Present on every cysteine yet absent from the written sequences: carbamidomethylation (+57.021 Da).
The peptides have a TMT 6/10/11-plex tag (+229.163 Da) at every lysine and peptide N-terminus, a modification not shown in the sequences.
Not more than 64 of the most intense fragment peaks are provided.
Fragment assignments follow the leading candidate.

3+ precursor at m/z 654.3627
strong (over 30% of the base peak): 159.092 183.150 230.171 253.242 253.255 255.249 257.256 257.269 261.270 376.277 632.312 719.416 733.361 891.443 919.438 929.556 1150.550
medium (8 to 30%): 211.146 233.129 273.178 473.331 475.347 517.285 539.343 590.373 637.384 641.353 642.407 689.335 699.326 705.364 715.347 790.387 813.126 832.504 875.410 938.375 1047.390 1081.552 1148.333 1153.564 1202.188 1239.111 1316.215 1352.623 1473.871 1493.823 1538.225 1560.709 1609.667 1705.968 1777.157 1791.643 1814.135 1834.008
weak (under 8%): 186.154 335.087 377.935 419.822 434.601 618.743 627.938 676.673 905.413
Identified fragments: immonium W = 159.092 | tag ion = 230.171 | y1 = 376.277 | y2 = 475.347 | b3 = 517.285 | y3 = 590.373 | b4 = 632.312 | a5 = 705.364 | b5-H2O = 715.347 | y4 = 719.416 | b5 = 733.361 | y5 = 832.504 | a6 = 891.443 | b6 = 919.438 | y6 = 929.556
Putative peptide: GTEDTWLPLEDVK (confidence 0.90)
Modifications: only the fixed ones
Molecular formula: C83[13C]8H143N17[15N]2O28
Calculated monoisotopic mass: 1960.0559 Da
Intensity explained: 45%
Backbone bonds with an ion: 10 of 12
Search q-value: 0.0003
Measured neutral mass: 1960.066 Da
Order not shown by the fragments: G1-E3

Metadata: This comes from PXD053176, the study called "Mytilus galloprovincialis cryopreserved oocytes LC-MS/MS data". Sample: Mytilus galloprovincialis. The sample: material: oocytes; multiplexed conditions: seawater control, DMSO 1.5 M, ethylene glycol 1.5 M, each cryoprotectant with flash freezing or monitored slow freezing; fraction: 3. The protein sample was treated with trypsin for digestion. Mass spectrometer used: LTQ Orbitrap Elite.